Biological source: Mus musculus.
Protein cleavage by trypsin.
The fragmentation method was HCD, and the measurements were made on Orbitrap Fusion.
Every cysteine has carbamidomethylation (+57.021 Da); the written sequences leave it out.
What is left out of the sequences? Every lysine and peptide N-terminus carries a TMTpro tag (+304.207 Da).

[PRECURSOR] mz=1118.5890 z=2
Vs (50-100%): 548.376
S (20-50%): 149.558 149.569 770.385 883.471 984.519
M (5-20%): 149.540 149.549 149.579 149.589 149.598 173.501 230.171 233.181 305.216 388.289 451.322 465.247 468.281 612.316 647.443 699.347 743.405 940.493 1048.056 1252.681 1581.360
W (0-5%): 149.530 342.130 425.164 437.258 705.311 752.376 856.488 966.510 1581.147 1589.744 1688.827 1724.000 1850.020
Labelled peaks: 451.322 is y1; 548.376 is y2; 647.443 is y3; 1252.681 is y8; 465.247 is b1; 612.316 is b2; 699.347 is b3; 770.385 is b4; 883.471 is b5; 984.519 is b6; 1589.744 is b11; 1688.827 is b12; 752.376 is b4-H2O; 966.510 is b6-H2O; 342.130 is internal-PDE; 705.311 is internal-PDETYV; 305.216 is whole tag
Top hit: CFSALTPDETYVPK
Certainty: almost certain, 99%
Mods: only the fixed ones | Formula: C89[13C]14H160N18[15N]4O30S | Explained intensity: 63% | Backbone bonds with an ion: 9 of 13 | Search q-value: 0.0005 | Protein: Albumin (ALB, P02769) | Position in protein: 510-523 | Species: Bos taurus | Peptide ends: one end was not made by the enzyme | Residues the ladder does not order: P7-Y11